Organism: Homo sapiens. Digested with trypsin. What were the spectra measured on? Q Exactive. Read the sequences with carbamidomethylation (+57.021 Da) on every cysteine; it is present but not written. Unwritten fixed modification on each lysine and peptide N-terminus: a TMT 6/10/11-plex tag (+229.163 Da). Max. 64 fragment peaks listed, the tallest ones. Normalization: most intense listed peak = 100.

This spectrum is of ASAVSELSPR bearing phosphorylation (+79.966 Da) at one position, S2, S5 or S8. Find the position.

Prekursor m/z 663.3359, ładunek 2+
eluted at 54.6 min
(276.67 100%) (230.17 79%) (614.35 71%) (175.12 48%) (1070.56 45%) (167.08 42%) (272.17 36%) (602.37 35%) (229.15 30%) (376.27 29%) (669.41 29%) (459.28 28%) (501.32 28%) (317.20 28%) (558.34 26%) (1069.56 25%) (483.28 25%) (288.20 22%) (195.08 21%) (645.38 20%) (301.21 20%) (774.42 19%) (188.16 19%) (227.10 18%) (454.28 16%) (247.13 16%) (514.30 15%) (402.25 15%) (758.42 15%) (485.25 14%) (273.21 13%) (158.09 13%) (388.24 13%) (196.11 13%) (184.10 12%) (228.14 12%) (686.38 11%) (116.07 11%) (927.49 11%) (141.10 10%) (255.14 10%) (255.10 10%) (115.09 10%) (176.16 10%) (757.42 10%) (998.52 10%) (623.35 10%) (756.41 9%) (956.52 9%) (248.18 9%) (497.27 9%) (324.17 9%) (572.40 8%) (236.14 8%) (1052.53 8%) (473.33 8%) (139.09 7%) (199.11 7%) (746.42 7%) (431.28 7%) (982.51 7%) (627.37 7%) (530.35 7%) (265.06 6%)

Checked against b5 at 645.38 and b6 at 774.42: S8 fits, no fit for S5. Placement on S8 fits b3 at 459.28, b4 at 558.34 and b5 at 645.38; placement on S2 does not. So it is S8: ASAVSELS(ph)PR.

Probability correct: 99%
Peaks accounted for: whole tag at 230.17; precursor-98^2+ at 614.35; y1 at 175.12; y2 at 272.17; b3 at 459.28; b4 at 558.34; b5 at 645.38; b1 at 301.21; b6 at 774.42; y4-98 at 454.28; a1 at 273.21; y1-17 at 158.09; b2 at 388.24; y9-98 at 927.49; y2-17 at 255.14; b6-18 at 756.41; b8-98 at 956.52; a6 at 746.42; a3 at 431.28; b5-18 at 627.37; a4 at 530.35